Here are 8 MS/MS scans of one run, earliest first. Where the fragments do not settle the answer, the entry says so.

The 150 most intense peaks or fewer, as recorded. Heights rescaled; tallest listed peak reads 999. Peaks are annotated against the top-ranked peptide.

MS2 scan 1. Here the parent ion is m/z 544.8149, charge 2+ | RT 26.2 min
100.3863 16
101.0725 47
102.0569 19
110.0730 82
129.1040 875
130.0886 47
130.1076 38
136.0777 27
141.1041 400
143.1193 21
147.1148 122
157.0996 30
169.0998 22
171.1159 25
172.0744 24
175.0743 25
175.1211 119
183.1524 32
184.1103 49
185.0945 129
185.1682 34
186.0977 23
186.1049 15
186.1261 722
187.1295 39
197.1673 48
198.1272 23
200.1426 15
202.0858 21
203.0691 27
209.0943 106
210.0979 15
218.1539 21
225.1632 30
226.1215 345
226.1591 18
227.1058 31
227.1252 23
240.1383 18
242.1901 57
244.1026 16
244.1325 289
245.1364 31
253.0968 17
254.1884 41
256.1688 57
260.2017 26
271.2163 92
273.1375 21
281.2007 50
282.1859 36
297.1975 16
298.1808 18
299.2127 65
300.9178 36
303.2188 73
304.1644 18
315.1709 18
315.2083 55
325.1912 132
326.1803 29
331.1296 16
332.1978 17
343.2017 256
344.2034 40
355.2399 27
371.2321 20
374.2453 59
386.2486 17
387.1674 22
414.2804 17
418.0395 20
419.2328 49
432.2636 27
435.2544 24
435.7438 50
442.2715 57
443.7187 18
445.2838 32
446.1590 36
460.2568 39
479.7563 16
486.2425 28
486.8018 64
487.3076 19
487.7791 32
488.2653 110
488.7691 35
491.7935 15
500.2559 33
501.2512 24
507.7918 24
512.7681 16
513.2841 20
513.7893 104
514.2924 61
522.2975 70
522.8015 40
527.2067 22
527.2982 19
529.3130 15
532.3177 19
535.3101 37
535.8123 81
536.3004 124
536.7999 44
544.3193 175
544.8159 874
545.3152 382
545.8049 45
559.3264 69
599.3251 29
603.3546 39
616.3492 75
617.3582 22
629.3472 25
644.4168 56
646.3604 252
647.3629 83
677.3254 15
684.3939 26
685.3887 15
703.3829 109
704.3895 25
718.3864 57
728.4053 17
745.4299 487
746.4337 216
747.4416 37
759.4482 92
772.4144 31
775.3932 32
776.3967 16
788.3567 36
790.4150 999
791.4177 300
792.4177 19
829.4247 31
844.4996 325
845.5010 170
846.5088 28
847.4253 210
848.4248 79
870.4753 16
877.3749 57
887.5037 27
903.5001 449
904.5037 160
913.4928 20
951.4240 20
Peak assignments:
- 129.1040: y1-18
- 544.8159: parent^2+i
- 745.4299: y7
- 545.3152: parent^2+2i
- 226.1215: b2-18
- 844.4996: y8
- 244.1325: b2
- 343.2017: b3
- 646.3604: y6
- 746.4337: y7+i
- 544.3193: parent^2
- 845.5010: y8+i
- 325.1912: b3-18
- 147.1148: y1
- 647.3629: y6+i
- 535.8123: parent-18^2+i
- 559.3264: y5
- 486.8018: y9^2
- 374.2453: y3
- 442.2715: b4
- 242.1901: y2-18
- 315.2083: a3
- 130.0886: y1-17
- 344.2034: b3+i
- 130.1076: y1-18+i
- 747.4416: y7+2i
- 535.3101: parent-18^2
- 445.2838: y4
- 245.1364: b2+i
- 227.1058: b2-17
- 846.5088: y8+2i
- 260.2017: y2
- 227.1252: b2-18+i
- 387.1674: internal SNAN
- 487.3076: y9^2+i
- 315.1709: y6-17^2
- 728.4053: y7-17
Shortlist: {"DKVVSNANLK via the M+1 peak": "firm, 99%"}
Mods: none
Precursor neutral mass: 1087.615 Da (M+1 peak)

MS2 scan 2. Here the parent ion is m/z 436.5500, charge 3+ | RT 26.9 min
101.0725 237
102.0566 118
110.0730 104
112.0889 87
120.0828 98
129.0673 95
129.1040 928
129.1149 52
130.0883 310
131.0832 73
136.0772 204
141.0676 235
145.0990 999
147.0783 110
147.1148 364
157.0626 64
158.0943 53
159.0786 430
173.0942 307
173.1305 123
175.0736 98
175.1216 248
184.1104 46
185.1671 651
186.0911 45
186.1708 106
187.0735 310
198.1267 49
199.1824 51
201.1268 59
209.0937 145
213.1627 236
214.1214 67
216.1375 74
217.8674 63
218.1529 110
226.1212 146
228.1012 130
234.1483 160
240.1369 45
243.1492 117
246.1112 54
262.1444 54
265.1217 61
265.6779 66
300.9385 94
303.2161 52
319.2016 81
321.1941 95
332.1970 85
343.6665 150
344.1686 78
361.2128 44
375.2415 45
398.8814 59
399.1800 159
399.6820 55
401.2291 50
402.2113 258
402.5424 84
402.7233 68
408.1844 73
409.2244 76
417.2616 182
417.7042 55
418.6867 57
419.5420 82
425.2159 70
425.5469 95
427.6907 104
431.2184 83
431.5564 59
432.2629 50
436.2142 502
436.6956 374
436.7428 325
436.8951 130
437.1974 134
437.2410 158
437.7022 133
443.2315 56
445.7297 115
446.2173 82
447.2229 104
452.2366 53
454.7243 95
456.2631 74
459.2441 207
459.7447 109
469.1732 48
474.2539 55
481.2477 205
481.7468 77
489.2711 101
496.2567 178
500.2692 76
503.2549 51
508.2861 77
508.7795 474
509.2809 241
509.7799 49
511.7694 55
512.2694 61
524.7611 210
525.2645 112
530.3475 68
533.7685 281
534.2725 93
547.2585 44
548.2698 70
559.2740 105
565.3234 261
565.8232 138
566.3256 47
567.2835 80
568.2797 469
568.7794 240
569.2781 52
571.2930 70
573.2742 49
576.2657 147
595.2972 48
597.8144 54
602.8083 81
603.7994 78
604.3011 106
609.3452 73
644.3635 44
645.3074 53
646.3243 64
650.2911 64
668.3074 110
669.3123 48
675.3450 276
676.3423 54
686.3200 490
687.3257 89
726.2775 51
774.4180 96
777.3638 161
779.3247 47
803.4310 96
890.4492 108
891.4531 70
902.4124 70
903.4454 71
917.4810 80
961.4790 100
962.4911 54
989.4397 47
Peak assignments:
- 145.0990: a2
- 129.1040: y1-18
- 568.2797: y10^2
- 147.1148: y1
- 130.0883: y1-17
- 173.0942: b2
- 568.7794: y10^2+i
- 524.7611: y9^2
- 481.2477: y8^2
- 136.0772: immonium Y
- 777.3638: y6
- 234.1483: y2
- 228.1012: internal ASS-18
- 445.7297: y7^2
- 525.2645: y9^2+i
- 890.4492: y7
- 604.3011: y11^2+i
- 559.2740: y10-18^2
- 110.0730: immonium H
- 961.4790: y8
- 603.7994: y11^2
- 481.7468: y8^2+i
- 216.1375: y2-18
- 891.4531: y7+i
- 246.1112: internal ASS
- 645.3074: y5-17
- 569.2781: y10^2+2i
Shortlist: {"TASSAIDH[Carbamidomethyl]AYSK": "fair, 65%", "TASSAID[Carbamidomethyl]HAYSK": "speculative, 5%"}
Precursor neutral mass: 1306.628 Da

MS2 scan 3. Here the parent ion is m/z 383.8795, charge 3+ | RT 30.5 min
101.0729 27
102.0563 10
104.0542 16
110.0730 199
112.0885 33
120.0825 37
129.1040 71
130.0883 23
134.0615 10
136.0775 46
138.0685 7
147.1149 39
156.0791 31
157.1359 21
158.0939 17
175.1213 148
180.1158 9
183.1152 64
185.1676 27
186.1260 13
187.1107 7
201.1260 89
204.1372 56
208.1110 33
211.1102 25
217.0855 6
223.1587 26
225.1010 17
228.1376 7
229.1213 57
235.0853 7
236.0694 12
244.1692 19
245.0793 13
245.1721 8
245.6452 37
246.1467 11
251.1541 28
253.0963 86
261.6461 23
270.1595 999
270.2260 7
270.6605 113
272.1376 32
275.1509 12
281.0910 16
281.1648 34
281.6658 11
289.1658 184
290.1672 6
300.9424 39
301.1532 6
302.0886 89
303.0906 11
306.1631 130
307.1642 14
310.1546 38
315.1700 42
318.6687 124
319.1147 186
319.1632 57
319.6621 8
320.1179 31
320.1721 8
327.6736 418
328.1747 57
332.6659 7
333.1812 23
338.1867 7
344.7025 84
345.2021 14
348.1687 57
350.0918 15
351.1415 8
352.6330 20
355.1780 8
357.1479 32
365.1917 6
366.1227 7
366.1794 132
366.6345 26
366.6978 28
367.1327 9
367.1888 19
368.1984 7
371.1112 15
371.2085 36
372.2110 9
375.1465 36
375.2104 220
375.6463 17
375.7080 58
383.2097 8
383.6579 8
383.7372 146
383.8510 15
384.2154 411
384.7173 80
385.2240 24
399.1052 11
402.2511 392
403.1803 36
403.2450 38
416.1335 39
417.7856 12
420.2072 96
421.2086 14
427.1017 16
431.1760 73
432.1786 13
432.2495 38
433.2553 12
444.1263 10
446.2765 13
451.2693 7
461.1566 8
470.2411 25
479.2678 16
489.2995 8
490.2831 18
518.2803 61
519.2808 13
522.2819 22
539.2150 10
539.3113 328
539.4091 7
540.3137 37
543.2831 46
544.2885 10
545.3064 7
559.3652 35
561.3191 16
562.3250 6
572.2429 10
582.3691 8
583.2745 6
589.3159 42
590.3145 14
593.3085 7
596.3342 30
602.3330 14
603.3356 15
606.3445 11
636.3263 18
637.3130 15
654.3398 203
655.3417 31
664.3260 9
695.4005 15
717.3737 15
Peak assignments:
- 129.1040: y1-18
- 518.2803: b4
- 204.1372: y2
- 543.2831: y5-17
- 315.1700: y3-18
- 589.3159: b5
- 147.1149: y1
- 432.2495: y4
- 120.0825: immonium F
- 371.2085: b3
- 112.0885: immonium R-17
- 101.0729: immonium Q
- 333.1812: y3
- 130.0883: y1-17
- 490.2831: a4
- 561.3191: a5
- 717.3737: b6
- 590.3145: b5+i
- 186.1260: y2-18
- 519.2808: b4+i
- 433.2553: y4+i
- 544.2885: y5-17+i
- 102.0563: immonium E
- 372.2110: b3+i
- 187.1107: y2-17
- 562.3250: a5+i
Shortlist: {"VRDFAQVEGK via the M+1 peak": "good, 90%"}
Mods: none
Precursor neutral mass: 1148.617 Da (M+1 peak)

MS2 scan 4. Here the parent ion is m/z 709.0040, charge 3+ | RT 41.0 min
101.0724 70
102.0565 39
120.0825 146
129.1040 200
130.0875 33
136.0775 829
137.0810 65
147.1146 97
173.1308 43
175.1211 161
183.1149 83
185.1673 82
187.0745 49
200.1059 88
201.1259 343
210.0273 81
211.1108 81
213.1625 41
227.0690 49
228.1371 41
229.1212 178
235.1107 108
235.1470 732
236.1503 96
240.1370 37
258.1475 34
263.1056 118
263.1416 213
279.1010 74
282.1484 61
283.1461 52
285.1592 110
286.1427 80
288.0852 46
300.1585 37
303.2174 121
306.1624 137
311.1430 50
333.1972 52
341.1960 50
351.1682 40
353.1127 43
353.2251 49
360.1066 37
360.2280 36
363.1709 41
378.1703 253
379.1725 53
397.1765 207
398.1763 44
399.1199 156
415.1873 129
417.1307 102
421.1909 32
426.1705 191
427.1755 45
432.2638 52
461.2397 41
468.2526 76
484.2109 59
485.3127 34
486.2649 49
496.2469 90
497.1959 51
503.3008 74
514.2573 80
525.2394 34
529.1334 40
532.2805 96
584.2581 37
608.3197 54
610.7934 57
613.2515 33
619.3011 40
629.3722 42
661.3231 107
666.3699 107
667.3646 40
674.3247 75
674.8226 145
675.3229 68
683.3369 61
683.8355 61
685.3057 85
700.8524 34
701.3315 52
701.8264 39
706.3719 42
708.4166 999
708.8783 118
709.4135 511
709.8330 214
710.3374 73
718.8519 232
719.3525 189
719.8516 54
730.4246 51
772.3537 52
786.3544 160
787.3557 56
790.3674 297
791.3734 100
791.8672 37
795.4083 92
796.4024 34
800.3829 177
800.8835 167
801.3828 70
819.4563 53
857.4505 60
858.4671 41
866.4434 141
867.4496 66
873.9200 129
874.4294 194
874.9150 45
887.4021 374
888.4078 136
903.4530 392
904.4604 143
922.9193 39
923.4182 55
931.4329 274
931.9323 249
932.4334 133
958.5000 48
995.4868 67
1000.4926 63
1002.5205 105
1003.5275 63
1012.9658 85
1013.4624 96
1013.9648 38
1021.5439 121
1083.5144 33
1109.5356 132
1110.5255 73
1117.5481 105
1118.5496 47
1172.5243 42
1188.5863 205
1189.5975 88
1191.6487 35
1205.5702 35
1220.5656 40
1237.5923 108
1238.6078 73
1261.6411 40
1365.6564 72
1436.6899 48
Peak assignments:
- 136.0775: immonium Y
- 235.1470: a2
- 887.4021: b7
- 931.4329: y15^2
- 378.1703: b3
- 931.9323: y15^2+i
- 718.8519: y12^2
- 263.1416: b2
- 874.4294: y14^2+i
- 426.1705: internal YDF
- 719.3525: y12^2+i
- 800.3829: y13^2
- 800.8835: y13^2+i
- 175.1211: y1
- 120.0825: immonium F
- 674.8226: y11-17^2
- 866.4434: y7
- 888.4078: b7+i
- 932.4334: y15^2+2i
- 1109.5356: y9
- 873.9200: y14^2
- 303.2174: y2
- 263.1056: internal DF
- 235.1107: internal YA
- 1237.5923: y10
- 666.3699: y5
- 1013.4624: y16^2+i
- 236.1503: a2+i
- 795.4083: y6
- 200.1059: internal AQ
- 1012.9658: y16^2
- 674.3247: y11-18^2
- 279.1010: internal YD
- 503.3008: y4
- 1365.6564: y11
- 101.0724: immonium Q
- 801.3828: y13^2+2i
- 675.3229: y11-17^2+i
- 995.4868: y8
- 867.4496: y7+i
- 137.0810: immonium Y+i
- 683.8355: y11^2+i
- 683.3369: y11^2
- 610.7934: y10-17^2
- 923.4182: y15-17^2+i
- 719.8516: y12^2+2i
- 379.1725: b3+i
- 283.1461: internal FY-28
- 432.2638: y3
- 311.1430: internal FY
- 1436.6899: y12
- 427.1755: internal YDF+i
- 363.1709: internal YAQ
- 619.3011: y10^2
- 1220.5656: y10-17
- 102.0565: immonium E
- 922.9193: y15-17^2
- 1013.9648: y16^2+2i
- 240.1370: internal EK-18
- 258.1475: internal EK
- 525.2394: b4
Shortlist: {"VYDFYAQQNEAEYAEKR via the M+1 peak": "firm, 99%"}
Mods: none
Precursor neutral mass: 2123.990 Da (M+1 peak)

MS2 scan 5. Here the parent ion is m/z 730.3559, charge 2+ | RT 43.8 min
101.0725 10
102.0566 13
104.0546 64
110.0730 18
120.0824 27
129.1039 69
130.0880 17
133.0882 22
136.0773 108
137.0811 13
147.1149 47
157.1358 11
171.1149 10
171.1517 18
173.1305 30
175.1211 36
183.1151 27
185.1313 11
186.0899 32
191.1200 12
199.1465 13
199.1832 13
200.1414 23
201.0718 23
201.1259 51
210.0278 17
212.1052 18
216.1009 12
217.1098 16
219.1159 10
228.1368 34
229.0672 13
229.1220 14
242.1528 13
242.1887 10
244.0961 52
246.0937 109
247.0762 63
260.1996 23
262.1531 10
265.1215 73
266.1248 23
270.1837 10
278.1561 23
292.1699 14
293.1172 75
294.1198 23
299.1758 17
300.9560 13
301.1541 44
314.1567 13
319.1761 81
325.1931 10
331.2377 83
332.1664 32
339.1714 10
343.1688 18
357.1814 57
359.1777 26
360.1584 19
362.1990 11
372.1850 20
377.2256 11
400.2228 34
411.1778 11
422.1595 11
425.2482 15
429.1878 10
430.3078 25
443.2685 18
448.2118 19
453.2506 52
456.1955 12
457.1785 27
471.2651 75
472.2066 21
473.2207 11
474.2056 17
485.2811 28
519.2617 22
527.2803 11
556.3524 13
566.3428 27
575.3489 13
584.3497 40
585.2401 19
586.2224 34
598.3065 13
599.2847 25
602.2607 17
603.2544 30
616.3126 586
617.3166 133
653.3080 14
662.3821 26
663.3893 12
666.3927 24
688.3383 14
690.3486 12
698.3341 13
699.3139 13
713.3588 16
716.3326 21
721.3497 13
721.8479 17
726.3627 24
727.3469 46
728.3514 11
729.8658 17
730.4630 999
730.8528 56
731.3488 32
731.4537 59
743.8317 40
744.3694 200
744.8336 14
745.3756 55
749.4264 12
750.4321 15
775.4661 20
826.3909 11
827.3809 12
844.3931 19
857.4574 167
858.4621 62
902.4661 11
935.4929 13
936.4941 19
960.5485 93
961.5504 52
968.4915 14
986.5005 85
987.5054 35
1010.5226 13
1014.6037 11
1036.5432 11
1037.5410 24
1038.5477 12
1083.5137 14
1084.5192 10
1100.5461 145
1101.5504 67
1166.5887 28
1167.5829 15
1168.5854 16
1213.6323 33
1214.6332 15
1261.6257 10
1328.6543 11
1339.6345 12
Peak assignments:
- 616.3126: y6
- 744.3694: y7
- 857.4574: y8
- 1100.5461: y10
- 617.3166: y6+i
- 986.5005: y9
- 319.1761: y3
- 1101.5504: y10+i
- 104.0546: immonium M
- 247.0762: b2
- 858.4621: y8+i
- 357.1814: internal LNE
- 745.3756: y7+i
- 244.0961: internal NE
- 201.1259: internal N[Deamidated]L-28
- 727.3469: y7-17
- 175.1211: y1
- 987.5054: y9+i
- 586.2224: b5-17
- 228.1368: internal LN
- 1213.6323: y11
- 332.1664: a3
- 603.2544: b5
- 457.1785: b4-17
- 599.2847: y6-17
- 726.3627: y7-18
- 200.1414: internal LN-28
- 519.2617: y5
- 716.3326: b6
- 472.2066: internal N[Deamidated]LNE
- 360.1584: b3
- 448.2118: y4
- 585.2401: b5-18
- 844.3931: b7
- 474.2056: b4
- 721.8479: parent-17^2
- 1214.6332: y11+i
- 1083.5137: y10-17
- 229.1220: internal N[Deamidated]L
- 688.3383: a6
- 968.4915: y9-18
- 242.1528: internal LQ
- 698.3341: b6-18
- 598.3065: y11-18^2
- 102.0566: immonium E
- 699.3139: b6-17
- 721.3497: parent-18^2
- 229.0672: b2-18
- 827.3809: b7-17
- 216.1009: internal NE-28
- 456.1955: b4-18
- 1328.6543: y12
- 728.3514: y7-17+i
- 826.3909: b7-18
- 1084.5192: y10-17+i
- 262.1531: y2
- 101.0725: immonium Q
- 339.1714: internal LNE-18
Shortlist: {"MN[Deamidated]LNELQPAEGSR": "firm, 98%"}
Mods: deamidation on N2
Error: +13.7 ppm
Precursor neutral mass: 1458.697 Da

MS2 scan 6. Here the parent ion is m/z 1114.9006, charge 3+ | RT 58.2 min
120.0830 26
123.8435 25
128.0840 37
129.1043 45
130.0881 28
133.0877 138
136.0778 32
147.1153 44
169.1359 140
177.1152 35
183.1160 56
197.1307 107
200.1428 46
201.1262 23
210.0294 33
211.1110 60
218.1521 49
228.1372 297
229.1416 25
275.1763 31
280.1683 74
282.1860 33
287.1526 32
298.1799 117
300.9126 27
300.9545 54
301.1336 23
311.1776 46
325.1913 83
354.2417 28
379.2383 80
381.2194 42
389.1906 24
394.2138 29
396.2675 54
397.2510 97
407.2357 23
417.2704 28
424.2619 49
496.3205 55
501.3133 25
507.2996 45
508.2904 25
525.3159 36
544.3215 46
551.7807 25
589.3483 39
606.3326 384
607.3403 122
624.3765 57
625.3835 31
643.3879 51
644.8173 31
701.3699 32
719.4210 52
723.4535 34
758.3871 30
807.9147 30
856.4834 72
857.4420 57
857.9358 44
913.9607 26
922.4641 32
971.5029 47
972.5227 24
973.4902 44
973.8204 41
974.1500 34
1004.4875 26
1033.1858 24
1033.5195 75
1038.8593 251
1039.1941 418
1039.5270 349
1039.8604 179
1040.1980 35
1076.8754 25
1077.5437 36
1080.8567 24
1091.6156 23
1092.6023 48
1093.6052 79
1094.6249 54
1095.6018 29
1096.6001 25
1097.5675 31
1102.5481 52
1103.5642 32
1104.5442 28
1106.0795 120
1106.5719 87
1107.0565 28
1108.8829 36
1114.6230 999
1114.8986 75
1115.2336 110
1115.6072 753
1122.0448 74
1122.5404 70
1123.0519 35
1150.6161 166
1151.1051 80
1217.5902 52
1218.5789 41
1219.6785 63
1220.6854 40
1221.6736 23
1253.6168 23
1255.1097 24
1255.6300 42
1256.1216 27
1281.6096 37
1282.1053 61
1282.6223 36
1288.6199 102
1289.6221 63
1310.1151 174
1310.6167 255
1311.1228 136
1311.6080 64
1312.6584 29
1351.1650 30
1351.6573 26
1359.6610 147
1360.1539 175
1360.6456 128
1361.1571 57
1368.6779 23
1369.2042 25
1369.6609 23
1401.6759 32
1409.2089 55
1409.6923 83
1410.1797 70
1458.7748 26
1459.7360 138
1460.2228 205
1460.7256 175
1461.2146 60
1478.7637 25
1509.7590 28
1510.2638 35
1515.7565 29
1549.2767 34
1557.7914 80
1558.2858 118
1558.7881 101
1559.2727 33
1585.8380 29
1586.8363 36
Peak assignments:
- 1039.1941: y29^3+i
- 606.3326: y5
- 1039.5270: y29^3+2i
- 228.1372: b2
- 1310.6167: y24^2+i
- 1038.8593: y29^3
- 1039.8604: y29^3+3i
- 1360.1539: y25^2+i
- 1310.1151: y24^2
- 1359.6610: y25^2
- 1459.7360: y27^2
- 1311.1228: y24^2+2i
- 1360.6456: y25^2+2i
- 607.3403: y5+i
- 1558.2858: y29^2+i
- 298.1799: internal PVT
- 1288.6199: y11
- 1558.7881: y29^2+2i
- 397.2510: internal PVTV
- 325.1913: b3
- 1557.7914: y29^2
- 1122.0448: y20^2
- 280.1683: internal PVT-18
- 856.4834: y7
- 1122.5404: y20^2+i
- 1289.6221: y11+i
- 1282.1053: y23^2+i
- 211.1110: b2-17
- 624.3765: b6
- 1361.1571: y25^2+3i
- 496.3205: internal PVTVV
- 1409.2089: y26^2
- 396.2675: a4
- 1102.5481: y9
- 1217.5902: y10
- 719.4210: y6
- 218.1521: y2
- 424.2619: b4
- 971.5029: y8
- 311.1776: internal NPV
- 200.1428: a2
- 129.1043: y1-18
- 507.2996: b5-18
- 147.1153: y1
- 381.2194: y3
- 1281.6096: y23^2
- 1108.8829: parent-17^3
- 525.3159: b5
- 1123.0519: y20^2+2i
- 1549.2767: y29-17^2
- 723.4535: b7
- 136.0778: immonium Y
- 922.4641: y17^2
- 644.8173: y11^2
- 625.3835: b6+i
- 758.3871: y13^2
- 807.9147: y14^2
- 1515.7565: y13
- 130.0881: y1-17
- 913.9607: b18^2
- 120.0830: immonium F
- 551.7807: y9^2
- 508.2904: b5-17
- 229.1416: b2+i
- 389.1906: internal PQY
- 201.1262: y2-17
- 407.2357: b4-17
- 1368.6779: b26^2
Shortlist: {"LNPVTVVGGFDHVYGGDVNIADMDHLPQYAK via the M+1 peak": "firm, 99%"}
Mods: none
Precursor neutral mass: 3341.680 Da (M+1 peak)

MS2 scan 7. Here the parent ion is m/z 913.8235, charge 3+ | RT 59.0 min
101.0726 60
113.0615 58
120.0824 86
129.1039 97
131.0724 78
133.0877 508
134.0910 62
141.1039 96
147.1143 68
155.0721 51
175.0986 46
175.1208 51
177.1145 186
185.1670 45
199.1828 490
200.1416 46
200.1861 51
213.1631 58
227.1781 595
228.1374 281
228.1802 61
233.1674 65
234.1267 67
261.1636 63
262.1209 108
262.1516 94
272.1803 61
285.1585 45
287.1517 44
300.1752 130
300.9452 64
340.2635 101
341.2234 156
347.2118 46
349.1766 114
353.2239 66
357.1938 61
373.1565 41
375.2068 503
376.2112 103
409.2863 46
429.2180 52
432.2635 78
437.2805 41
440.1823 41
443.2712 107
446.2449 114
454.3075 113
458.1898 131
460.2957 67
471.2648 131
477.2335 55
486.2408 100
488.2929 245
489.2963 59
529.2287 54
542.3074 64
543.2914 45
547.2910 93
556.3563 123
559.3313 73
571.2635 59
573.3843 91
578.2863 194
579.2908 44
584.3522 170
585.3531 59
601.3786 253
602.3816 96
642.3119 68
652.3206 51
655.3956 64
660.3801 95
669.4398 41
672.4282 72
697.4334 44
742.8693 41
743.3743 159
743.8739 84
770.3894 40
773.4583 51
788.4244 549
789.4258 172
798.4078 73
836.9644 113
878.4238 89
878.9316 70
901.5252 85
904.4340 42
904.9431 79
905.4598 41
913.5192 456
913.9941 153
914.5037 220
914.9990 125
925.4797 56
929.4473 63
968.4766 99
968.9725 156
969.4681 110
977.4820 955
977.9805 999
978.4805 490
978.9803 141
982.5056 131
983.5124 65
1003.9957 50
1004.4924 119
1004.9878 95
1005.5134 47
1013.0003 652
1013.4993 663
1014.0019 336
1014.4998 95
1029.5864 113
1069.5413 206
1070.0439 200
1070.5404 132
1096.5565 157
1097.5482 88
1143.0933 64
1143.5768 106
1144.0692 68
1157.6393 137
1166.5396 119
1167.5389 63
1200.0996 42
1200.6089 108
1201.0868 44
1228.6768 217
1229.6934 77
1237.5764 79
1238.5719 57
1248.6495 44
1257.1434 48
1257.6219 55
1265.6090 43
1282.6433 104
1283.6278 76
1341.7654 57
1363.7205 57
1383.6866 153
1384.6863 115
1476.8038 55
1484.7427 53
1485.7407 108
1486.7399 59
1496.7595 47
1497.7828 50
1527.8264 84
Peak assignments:
- 977.9805: y18^2+i
- 977.4820: y18^2
- 1013.4993: y19^2+i
- 1013.0003: y19^2
- 227.1781: b2
- 788.4244: y7
- 375.2068: internal LNF
- 978.4805: y18^2+2i
- 199.1828: a2
- 1014.0019: y19^2+2i
- 228.1374: internal LN
- 601.3786: b5
- 488.2929: internal ILNF
- 1069.5413: y20^2
- 1070.0439: y20^2+i
- 578.2863: y5
- 789.4258: y7+i
- 584.3522: b5-17
- 1096.5565: y10
- 341.2234: internal ILN
- 968.9725: y18-17^2
- 1383.6866: y12
- 978.9803: y18^2+3i
- 1070.5404: y20^2+2i
- 982.5056: y9
- 1004.4924: y19-17^2
- 1384.6863: y12+i
- 446.2449: internal NFIA
- 349.1766: y3
- 454.3075: b4
- 969.4681: y18-17^2+i
- 262.1209: internal NF
- 1200.6089: y22^2+i
- 1282.6433: y11
- 376.2112: internal LNF+i
- 340.2635: b3
- 968.4766: y18-18^2
- 129.1039: y1-18
- 602.3816: b5+i
- 1014.4998: y19^2+3i
- 1004.9878: y19-17^2+i
- 573.3843: a5
- 878.4238: y16^2
- 120.0824: immonium F
- 878.9316: y16^2+i
- 147.1143: y1
- 234.1267: internal NF-28
- 233.1674: internal FI-28
- 983.5124: y9+i
- 261.1636: internal FI
- 228.1802: b2+i
- 101.0726: immonium Q
- 585.3531: b5-17+i
- 489.2963: internal ILNF+i
- 925.4797: y8
- 477.2335: y4
- 200.1861: a2+i
- 1003.9957: y19-18^2
- 1496.7595: y13
- 200.1416: internal LN-28
- 579.2908: y5+i
- 697.4334: b6-17
- 1265.6090: y11-17
- 1200.0996: y22^2
- 437.2805: b4-17
Shortlist: {"LILNFIAPTSGDITWNGHPITQSDK via the M+1 peak": "firm, 99%"}
Mods: none
Precursor neutral mass: 2738.449 Da (M+1 peak)

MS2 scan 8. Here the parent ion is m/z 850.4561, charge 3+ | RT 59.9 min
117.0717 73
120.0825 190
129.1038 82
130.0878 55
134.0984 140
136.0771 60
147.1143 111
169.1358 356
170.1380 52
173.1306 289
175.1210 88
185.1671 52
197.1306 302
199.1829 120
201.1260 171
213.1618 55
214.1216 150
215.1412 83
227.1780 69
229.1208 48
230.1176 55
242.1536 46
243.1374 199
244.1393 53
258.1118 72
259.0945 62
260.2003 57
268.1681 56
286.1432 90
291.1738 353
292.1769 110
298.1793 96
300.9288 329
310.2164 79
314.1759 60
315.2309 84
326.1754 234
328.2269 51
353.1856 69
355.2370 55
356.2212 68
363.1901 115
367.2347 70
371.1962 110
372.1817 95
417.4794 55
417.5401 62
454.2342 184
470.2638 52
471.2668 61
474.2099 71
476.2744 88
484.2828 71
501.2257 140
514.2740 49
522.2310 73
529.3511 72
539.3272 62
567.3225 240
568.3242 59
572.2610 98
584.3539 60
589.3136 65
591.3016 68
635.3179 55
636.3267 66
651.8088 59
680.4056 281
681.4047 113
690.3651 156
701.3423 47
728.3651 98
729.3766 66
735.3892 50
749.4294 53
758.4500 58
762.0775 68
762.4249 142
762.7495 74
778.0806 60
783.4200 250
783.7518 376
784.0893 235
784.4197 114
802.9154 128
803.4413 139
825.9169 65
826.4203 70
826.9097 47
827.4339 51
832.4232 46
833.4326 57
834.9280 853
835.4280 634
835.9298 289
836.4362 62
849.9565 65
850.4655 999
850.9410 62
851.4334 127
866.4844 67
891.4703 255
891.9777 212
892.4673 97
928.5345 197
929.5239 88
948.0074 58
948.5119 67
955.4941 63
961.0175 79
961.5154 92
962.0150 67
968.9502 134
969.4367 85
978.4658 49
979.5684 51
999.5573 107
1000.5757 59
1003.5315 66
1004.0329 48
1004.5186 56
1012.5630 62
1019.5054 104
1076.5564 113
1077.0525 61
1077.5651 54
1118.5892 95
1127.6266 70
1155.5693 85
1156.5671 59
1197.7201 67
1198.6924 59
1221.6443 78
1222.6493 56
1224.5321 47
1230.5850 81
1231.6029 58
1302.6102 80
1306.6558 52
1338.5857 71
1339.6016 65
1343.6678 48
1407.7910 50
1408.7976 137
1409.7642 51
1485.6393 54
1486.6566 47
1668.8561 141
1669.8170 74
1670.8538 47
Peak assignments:
- 834.9280: y15^2
- 835.4280: y15^2+i
- 783.7518: y21^3+i
- 173.1306: a2
- 835.9298: y15^2+2i
- 680.4056: internal PVEQLL
- 891.4703: y16^2
- 783.4200: y21^3
- 567.3225: internal PVEQL
- 784.0893: y21^3+2i
- 326.1754: internal PVE
- 891.9777: y16^2+i
- 454.2342: internal PVEQ
- 201.1260: b2
- 1668.8561: y15
- 363.1901: y3
- 784.4197: y21^3+3i
- 1076.5564: y19^2
- 681.4047: internal PVEQLL+i
- 147.1143: y1
- 371.1962: internal EQL
- 728.3651: y6
- 298.1793: b3
- 476.2744: y4
- 1155.5693: y10
- 129.1038: y1-18
- 1302.6102: y11
- 310.2164: internal LPV
- 484.2828: internal EQLL
- 826.4203: y15-18^2+i
- 367.2347: internal PGIV
- 353.1856: internal EQL-18
- 591.3016: y5
- 948.5119: y17^2+i
- 1003.5315: y18-17^2
- 825.9169: y15-18^2
- 955.4941: y8
- 836.4362: y15^2+3i
- 1077.0525: y19^2+i
- 568.3242: internal PVEQL+i
- 1156.5671: y10+i
- 651.8088: y11^2
- 948.0074: y17^2
- 268.1681: internal LPG
- 355.2370: internal QLL
- 130.0878: y1-17
- 749.4294: b7-18
- 470.2638: internal VEQL
- 514.2740: internal PGIVM[Oxidation]
- 1004.0329: y18-17^2+i
- 701.3423: y12^2
Shortlist: {"SLPVEQLLPGIVM[Oxidation]AENIHDISEK via the M+1 peak": "firm, 98%"}
Mods: oxidation on M13
Precursor neutral mass: 2548.346 Da (M+1 peak)

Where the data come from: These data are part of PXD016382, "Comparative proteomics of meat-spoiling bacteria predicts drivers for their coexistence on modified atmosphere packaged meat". The sample: material: bacterial cells; medium: meat simulation medium; time: exponential growth phase. Enzyme: trypsin. Spectra from Q Exactive HF-X, fragmentation method HCD.